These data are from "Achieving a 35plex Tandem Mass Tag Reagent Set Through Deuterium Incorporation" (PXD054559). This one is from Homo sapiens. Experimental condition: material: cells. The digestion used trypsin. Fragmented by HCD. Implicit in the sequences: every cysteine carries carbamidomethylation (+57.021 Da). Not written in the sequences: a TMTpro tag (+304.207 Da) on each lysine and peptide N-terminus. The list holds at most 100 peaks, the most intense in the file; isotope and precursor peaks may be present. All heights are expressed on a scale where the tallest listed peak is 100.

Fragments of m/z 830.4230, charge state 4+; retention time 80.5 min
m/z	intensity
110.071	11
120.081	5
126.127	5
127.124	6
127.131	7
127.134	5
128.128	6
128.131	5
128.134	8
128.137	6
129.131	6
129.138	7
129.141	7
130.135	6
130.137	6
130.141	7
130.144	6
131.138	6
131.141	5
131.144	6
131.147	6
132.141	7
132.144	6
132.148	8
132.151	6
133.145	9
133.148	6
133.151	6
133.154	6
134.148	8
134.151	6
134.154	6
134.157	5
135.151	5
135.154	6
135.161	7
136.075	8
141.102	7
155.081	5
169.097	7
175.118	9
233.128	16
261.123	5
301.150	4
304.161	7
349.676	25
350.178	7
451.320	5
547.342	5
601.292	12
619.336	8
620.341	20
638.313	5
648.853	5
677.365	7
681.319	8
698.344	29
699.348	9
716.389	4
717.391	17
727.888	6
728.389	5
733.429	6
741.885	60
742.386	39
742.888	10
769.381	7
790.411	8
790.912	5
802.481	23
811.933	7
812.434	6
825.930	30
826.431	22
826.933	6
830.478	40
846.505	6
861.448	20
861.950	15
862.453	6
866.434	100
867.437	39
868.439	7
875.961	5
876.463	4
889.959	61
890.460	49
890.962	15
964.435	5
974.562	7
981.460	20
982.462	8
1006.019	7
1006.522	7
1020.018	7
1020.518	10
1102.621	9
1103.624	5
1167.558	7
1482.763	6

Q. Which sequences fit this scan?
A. LEWLQQHGGEPAAGPYLSVDPAPPAEER
P(correct): 0.99

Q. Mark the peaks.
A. 110.071 is imm H, 126.127 is reporter, 127.124 is reporter, 127.131 is reporter, 127.134 is reporter, 128.128 is reporter, 128.131 is reporter, 128.134 is reporter, 128.137 is reporter, 129.131 is reporter, 129.138 is reporter, 129.141 is reporter, 130.135 is reporter, 130.137 is reporter, 130.141 is reporter, 130.144 is reporter, 131.138 is reporter, 131.141 is reporter, 131.144 is reporter, 131.147 is reporter, 132.141 is reporter, 132.144 is reporter, 132.148 is reporter, 132.151 is reporter, 133.145 is reporter, 133.148 is reporter, 133.151 is reporter, 133.154 is reporter, 134.148 is reporter, 134.151 is reporter, 134.154 is reporter, 134.157 is reporter, 135.151 is reporter, 135.154 is reporter, 135.161 is reporter, 136.075 is imm Y, 141.102 is int. PA-CO, 155.081 is int. GP, 169.097 is int. PA, 175.118 is y1, 233.128 is int. PY-CO, 261.123 is int. PY, 301.150 is y5++, 304.161 is y2, 349.676 is y6++, 350.178 is y6++ isotope, 547.342 is b2, 601.292 is y5, 620.341 is b7++, 648.853 is b8++, 677.365 is b9++, 681.319 is y6-NH3, 698.344 is y6, 699.348 is y6 isotope, 741.885 is b10++, 742.386 is b10++ isotope, 742.888 is b10++ 2nd isotope, 769.381 is y7, 790.411 is b11++, 790.912 is b11++ isotope, 825.930 is b12++, 826.431 is b12++ isotope, 826.933 is b12++ 2nd isotope, 846.505 is b4, 861.448 is b13++, 861.950 is b13++ isotope, 862.453 is b13++ 2nd isotope, 866.434 is y8, 867.437 is y8 isotope, 868.439 is y8 2nd isotope, 889.959 is b14++, 890.460 is b14++ isotope, 890.962 is b14++ 2nd isotope, 964.435 is y9-NH3, 974.562 is b5, 981.460 is y9, 982.462 is y9 isotope, 1020.018 is b16++, 1020.518 is b16++ isotope, 1102.621 is b6, 1103.624 is b6 isotope, 1167.558 is y11, 1482.763 is b10